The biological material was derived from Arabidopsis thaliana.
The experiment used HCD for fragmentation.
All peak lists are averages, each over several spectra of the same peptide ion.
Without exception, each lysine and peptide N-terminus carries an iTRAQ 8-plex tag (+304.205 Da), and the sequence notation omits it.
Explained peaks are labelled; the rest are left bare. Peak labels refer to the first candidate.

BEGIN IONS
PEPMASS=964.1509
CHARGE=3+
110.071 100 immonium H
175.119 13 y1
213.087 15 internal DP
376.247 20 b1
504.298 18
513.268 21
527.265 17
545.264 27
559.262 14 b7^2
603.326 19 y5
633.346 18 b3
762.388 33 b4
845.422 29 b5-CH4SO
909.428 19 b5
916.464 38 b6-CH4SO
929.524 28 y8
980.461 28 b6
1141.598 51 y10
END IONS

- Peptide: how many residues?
  23 residues in total.

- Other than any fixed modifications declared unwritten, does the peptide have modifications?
  Yes, the peptide has oxidation on M5.

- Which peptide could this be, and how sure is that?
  {"AQEEM[+15.9949]AHLLYGADPDVVQPMTVR": "confident"}

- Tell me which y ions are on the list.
  y1, y5, y8 and y10.

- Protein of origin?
  GDSL esterase/lipase ESM1 (ESM1, Q9LJG3), residues 332 to 354.